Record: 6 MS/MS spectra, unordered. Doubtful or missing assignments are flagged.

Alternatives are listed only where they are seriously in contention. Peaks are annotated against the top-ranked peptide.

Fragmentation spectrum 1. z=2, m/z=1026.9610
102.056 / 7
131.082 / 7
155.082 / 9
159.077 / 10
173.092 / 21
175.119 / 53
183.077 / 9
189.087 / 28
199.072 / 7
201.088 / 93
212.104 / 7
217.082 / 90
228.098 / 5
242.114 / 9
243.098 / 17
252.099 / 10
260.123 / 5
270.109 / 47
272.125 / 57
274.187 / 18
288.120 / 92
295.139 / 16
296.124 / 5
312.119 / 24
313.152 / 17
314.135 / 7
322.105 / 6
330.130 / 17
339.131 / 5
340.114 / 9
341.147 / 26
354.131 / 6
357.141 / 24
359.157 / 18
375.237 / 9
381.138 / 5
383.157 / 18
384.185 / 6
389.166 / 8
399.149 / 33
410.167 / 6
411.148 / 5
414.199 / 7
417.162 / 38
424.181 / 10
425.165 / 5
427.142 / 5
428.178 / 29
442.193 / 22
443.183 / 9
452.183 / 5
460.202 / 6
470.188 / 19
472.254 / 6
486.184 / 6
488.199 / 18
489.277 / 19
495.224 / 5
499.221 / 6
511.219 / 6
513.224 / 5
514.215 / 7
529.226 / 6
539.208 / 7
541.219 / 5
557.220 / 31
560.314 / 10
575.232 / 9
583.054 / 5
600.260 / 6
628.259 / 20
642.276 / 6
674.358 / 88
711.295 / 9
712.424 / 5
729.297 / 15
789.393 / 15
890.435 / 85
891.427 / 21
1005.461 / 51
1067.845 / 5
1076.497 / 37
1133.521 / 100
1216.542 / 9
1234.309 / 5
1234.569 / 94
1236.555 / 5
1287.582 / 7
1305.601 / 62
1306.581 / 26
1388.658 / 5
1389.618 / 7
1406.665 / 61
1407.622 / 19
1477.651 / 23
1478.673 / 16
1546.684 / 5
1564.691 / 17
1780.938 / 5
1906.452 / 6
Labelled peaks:
1133.521,y11
1234.569,y12
201.088,int EA
288.120,b3
217.082,b2
674.358,y6
890.435,y8
1305.601,y13
1406.665,y14
272.125,int AEA
175.119,y1
1005.461,y9
270.109,b3-18
417.162,b4
1076.497,y10
399.149,b4-18
557.220,b6-18
189.087,a2
312.119,int EAE-18
173.092,int AT
628.259,b7-18
489.277,y4
470.188,b5-18
359.157,int AEAS
274.187,y2
488.199,b5
330.130,int EAE
789.393,y7
729.297,b8-18
159.077,int AS
560.314,y5
375.237,y3
155.082,int AT-18
1216.542,y12-18
183.077,int EA-18
575.232,b6
389.166,a4
199.072,b2-18
102.056,imm E
1389.618,y14-17
1287.582,y13-18
131.082,int AS-28
460.202,a5
472.254,y4-17
1388.658,y14-18
260.123,a3
Likeliest peptide: SEAEASATATGADTDNANTVR selected as M+1
Confidence: 0.99
Close rivals: nothing close

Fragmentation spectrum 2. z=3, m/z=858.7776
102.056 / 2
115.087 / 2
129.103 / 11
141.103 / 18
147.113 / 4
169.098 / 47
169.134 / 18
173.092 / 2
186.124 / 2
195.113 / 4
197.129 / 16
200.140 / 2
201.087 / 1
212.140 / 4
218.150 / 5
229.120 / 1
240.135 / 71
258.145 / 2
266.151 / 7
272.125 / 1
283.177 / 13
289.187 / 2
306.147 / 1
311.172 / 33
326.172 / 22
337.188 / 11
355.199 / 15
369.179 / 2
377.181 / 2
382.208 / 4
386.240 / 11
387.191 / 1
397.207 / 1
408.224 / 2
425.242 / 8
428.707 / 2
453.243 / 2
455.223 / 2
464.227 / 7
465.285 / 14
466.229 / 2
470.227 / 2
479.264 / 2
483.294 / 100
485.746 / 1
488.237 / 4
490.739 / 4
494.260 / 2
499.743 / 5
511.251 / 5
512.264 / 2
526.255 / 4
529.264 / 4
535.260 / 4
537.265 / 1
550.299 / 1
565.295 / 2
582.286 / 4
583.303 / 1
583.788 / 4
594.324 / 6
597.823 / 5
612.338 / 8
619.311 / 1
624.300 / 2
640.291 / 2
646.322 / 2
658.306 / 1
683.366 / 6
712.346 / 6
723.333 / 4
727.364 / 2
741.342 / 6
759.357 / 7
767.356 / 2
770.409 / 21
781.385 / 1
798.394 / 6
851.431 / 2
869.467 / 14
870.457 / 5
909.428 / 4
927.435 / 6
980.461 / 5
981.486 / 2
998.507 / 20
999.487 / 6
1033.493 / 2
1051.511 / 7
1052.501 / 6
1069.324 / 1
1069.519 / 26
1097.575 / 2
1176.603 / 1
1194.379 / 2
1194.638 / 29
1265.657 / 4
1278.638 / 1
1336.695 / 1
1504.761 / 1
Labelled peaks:
483.294,y5
240.135,int PAA
169.098,int PA
311.172,int PAAA
1194.638,y12
1069.519,b11
326.172,int PVE
770.409,y8
998.507,y10
169.134,int PV-28
141.103,int PA-28
197.129,int PV
869.467,y9
386.240,y4
129.103,y1-18
337.188,int PPAA
425.242,int PVEV
612.338,y6
266.151,int PPA
1051.511,b11-18
759.357,b7
464.227,b9^2+
741.342,b7-18
1052.501,b11-17
927.435,b9
594.324,y6-18
683.366,y7
511.251,b5-18
499.743,b10^2+
980.461,b10-18
597.823,y12^2+
218.150,y2
909.428,b9-18
583.788,b12^2+
526.255,b11-18^2+
535.260,b11^2+
195.113,int PP
147.113,y1
382.208,b4-18
1265.657,y13
490.739,b10-18^2+
488.237,int KEET
529.264,b5
258.145,int KE
981.486,b21^2+
200.140,y2-18
1097.575,y11
646.322,b14-17^2+
640.291,b6-18
455.223,b9-18^2+
428.707,b8^2+
479.264,int PAAAPA
289.187,y3
408.224,int PAAAP
173.092,a2
102.056,a1
272.125,b3
229.120,int VE
397.207,int APVE
201.087,b2
1336.695,y14
658.306,b6
1176.603,y12-18
619.311,b13^2+
Likeliest peptide: EAAKEETPAAAPAAAPVEVSAEPPAAK selected as M+1
Confidence: 0.99
Close rivals: nothing close

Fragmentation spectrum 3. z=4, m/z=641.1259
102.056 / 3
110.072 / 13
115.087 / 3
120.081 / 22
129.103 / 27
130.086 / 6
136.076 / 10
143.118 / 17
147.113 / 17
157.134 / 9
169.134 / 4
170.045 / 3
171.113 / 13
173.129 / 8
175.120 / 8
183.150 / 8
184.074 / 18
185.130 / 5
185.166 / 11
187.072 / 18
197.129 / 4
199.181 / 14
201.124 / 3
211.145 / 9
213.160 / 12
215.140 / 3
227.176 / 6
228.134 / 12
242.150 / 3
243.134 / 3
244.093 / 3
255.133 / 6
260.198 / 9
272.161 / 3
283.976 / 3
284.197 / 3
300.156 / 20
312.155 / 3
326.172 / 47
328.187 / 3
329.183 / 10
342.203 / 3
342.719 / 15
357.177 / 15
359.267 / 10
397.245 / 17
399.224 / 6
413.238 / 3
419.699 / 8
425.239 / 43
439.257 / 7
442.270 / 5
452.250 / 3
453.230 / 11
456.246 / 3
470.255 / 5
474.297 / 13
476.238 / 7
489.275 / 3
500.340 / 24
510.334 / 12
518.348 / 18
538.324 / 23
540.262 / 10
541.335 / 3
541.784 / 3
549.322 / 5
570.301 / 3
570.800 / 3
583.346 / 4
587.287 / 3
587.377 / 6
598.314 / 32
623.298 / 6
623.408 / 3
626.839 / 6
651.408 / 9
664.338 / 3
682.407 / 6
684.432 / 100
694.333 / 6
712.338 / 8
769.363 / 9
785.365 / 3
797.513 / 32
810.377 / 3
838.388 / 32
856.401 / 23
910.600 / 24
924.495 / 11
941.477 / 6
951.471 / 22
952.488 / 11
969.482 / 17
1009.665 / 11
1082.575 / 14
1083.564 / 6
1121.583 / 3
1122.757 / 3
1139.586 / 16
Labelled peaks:
684.432,y6
326.172,int PLD
425.239,int PLDV
797.513,y7
838.388,b9-18
129.103,y1-18
910.600,y8
856.401,b9
538.324,int PLDVL
951.471,b10-18
300.156,int IGE
187.072,int GE
147.113,y1
969.482,b10
143.118,int IG-28
1139.586,b12
342.719,y6^2+
357.177,int GIGE
199.181,int LI-28
1082.575,b11
171.113,int IG
110.072,imm H
474.297,y4
213.160,int IV
228.134,int GIG
185.166,int IV-28
453.230,b4
1009.665,y9
359.267,y3
540.262,b5
329.183,int AGSL
157.134,a2
769.363,b8
211.145,int LP
260.198,y2
183.150,int LP-28
712.338,b7
173.129,int SL-28
419.699,b9-18^2+
476.238,b10-18^2+
439.257,int LPLD
587.377,y5
227.176,int LI
130.086,y1-17
623.298,b6-18
694.333,b7-18
626.839,b13^2+
399.224,int GEIV
185.130,b2
215.140,int EI-28
541.784,b11^2+
570.800,b12^2+ isotope
243.134,int EI
328.187,int LDV
201.124,int SL
1121.583,b12-18
570.301,b12^2+
413.238,int IGEI
1122.757,y10
284.197,int LIG
312.155,b6-18^2+
342.203,int EIV
102.056,imm E
Likeliest peptide: AIMHSTAGSLIGIGEIVLLPLDVLK selected as M+1
Confidence: 0.99
Close rivals: nothing close

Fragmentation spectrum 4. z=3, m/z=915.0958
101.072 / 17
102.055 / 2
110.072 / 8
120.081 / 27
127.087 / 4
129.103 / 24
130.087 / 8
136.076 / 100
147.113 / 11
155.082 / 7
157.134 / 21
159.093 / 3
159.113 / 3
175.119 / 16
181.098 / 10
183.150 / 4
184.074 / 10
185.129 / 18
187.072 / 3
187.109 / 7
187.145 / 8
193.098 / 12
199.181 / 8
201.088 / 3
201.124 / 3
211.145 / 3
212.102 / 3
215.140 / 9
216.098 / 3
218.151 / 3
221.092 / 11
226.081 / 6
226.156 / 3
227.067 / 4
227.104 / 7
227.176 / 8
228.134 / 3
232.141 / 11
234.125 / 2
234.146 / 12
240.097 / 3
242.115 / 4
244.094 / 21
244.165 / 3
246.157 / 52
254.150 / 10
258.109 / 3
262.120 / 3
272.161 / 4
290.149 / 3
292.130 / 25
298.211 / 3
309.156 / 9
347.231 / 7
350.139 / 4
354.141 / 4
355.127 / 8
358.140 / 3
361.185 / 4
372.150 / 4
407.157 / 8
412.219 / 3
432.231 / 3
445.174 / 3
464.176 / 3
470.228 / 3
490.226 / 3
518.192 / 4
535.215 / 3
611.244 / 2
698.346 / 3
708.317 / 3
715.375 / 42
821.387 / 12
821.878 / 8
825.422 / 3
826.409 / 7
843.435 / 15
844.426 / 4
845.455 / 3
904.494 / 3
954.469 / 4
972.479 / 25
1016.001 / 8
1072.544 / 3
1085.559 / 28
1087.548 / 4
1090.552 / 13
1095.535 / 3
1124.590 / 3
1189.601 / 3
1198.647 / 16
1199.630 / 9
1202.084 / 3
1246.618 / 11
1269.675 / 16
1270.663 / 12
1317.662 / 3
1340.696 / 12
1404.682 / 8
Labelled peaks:
136.076,imm Y
246.157,y2
715.375,y6
1085.559,y9
120.081,imm F
972.479,y8
292.130,b3
244.094,int QD
157.134,int AL-28
185.129,int AL
101.072,a2
1198.647,y10
1269.675,y11
175.119,y1
843.435,y7
193.098,int GY-28
221.092,int GY
181.098,y3^2+
407.157,int YQD
227.176,int LL
199.181,int LL-28
826.409,y7-17
372.150,int QDQ
954.469,y8-18
518.192,b5-17
361.185,y3
825.422,y7-18
698.346,y6-17
216.098,int QD-28
1095.535,y19-18^2+
535.215,b5
470.228,int PKED
258.109,int QE
490.226,y4
464.176,int GYQD
298.211,int ALL
240.097,int QE-18
290.149,int FAA
226.156,int PK
187.072,int EG
262.120,int NF
234.125,int NF-28
102.055,imm E
Likeliest peptide: AGYQDQEGYENFAALLEQPKEDAR selected as M+1
Confidence: 0.95
Close rivals: nothing close

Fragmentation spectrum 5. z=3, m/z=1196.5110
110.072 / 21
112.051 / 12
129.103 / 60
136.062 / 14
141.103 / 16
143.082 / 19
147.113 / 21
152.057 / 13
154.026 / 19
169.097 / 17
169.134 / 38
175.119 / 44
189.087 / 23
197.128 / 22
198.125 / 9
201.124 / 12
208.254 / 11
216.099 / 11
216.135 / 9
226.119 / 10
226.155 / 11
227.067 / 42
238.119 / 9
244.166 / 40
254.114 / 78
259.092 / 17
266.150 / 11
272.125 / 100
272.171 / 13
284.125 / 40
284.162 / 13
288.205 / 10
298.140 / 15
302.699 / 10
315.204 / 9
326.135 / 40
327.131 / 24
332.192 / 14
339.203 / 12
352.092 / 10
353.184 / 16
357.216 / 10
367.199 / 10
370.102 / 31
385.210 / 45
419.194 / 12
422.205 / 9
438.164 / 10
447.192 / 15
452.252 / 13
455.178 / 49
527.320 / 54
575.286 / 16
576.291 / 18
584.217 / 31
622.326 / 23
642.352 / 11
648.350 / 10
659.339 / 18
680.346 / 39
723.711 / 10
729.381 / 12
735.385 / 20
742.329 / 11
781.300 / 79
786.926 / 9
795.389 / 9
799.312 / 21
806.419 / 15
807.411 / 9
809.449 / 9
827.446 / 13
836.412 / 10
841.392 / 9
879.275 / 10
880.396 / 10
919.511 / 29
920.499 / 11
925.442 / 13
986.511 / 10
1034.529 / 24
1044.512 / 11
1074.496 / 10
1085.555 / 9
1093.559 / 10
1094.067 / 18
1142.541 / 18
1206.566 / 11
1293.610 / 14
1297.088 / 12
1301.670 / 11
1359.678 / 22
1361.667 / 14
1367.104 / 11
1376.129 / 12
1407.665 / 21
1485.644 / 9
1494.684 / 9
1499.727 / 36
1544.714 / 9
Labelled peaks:
272.125,b3-98
385.210,b4-98
175.119,y1
370.102,b3
919.511,y8
1034.529,y9
189.087,b2
110.072,imm H
1407.665,y13
735.385,y6
575.286,y10^2+
806.419,y7
1293.610,y12
216.099,int GTG
1206.566,y11
352.092,b3-18
288.205,y2
648.350,y5
880.396,y16^2+
1544.714,y14
Likeliest peptide: TST[Phospho]ISSVGTGTDT[Phospho]ATNTATNHNSGDDLASC[Carbamidomethyl]TVLR selected as M+2
Confidence: 0.10
Close rivals: TST[Phospho]ISSVGTGTDTATNT[Phospho]ATNHNSGDDLASC[Carbamidomethyl]TVLR selected as M+2 [0.10]; TST[Phospho]ISS[Phospho]VGTGTDTATNTATNHNSGDDLASC[Carbamidomethyl]TVLR selected as M+2 [0.10]; TST[Phospho]ISSVGTGTDTAT[Phospho]NTATNHNSGDDLASC[Carbamidomethyl]TVLR selected as M+2 [0.10]

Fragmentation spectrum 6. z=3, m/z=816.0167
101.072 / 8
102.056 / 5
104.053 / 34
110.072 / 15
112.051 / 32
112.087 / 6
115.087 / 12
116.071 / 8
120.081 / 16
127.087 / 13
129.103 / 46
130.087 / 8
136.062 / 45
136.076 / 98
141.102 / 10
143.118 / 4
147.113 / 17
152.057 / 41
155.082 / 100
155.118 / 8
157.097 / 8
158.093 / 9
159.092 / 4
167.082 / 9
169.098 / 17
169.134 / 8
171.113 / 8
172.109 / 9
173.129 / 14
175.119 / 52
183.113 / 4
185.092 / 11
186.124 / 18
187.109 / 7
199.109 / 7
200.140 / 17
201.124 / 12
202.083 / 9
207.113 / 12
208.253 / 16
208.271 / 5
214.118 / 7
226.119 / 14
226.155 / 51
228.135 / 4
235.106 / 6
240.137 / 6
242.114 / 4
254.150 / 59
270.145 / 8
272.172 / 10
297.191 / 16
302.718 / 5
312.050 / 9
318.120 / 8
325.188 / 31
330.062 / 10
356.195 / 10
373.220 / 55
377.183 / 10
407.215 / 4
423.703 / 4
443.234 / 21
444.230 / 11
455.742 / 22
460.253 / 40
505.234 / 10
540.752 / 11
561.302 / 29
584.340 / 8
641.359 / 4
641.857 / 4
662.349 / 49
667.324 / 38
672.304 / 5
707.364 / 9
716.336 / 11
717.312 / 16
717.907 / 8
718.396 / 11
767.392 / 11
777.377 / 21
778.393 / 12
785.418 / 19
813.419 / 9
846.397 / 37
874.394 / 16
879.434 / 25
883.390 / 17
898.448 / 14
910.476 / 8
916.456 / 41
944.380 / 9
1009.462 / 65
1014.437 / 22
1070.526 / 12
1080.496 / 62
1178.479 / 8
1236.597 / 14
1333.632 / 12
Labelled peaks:
155.082,int PG
136.076,imm Y
1009.462,y9-98
1080.496,y10-98
254.150,int PGV
373.220,y3
175.119,y1
662.349,y6
129.103,int GV-28
916.456,b10-98
460.253,y4
667.324,y13-98^2+
846.397,y8-98
104.053,imm M
325.188,int PGVA
561.302,y5
1014.437,b10
777.377,y7
785.418,b9-98
200.140,b2
883.390,b9
1236.597,y12-98
127.087,int PG-28
1070.526,b12-98
1333.632,y13-98
185.092,int SP
540.752,y10-98^2+
505.234,y9-98^2+
356.195,y3-17
158.093,y1-17
944.380,y8
167.082,int SP-18
157.097,int GV
1178.479,y10
171.113,int VA
584.340,b6-18
270.145,b3-17
199.109,int PT
112.087,imm R-17
228.135,int GVA
423.703,y8-98^2+
143.118,int VA-28
183.113,b2-17
Likeliest peptide: KASTTIS[Phospho]GGMPGVAYS[Phospho]DTTSPTR selected as M+1
Confidence: 0.25
Close rivals: KASTT[Phospho]ISGGMPGVAYS[Phospho]DTTSPTR selected as M+1 [0.25]; KAS[Phospho]TTISGGMPGVAYS[Phospho]DTTSPTR selected as M+1 [0.25]; KAST[Phospho]TISGGMPGVAYS[Phospho]DTTSPTR selected as M+1 [0.20]

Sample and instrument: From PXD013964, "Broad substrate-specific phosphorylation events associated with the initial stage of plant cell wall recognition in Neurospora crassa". Biological source: Neurospora crassa. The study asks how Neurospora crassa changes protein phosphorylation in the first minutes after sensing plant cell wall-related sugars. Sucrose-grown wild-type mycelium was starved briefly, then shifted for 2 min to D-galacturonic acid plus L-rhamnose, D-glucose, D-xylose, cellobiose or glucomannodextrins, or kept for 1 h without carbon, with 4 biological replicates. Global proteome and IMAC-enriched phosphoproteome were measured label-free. The digest was prepared with trypsin. The mass spectrometer was Q Exactive.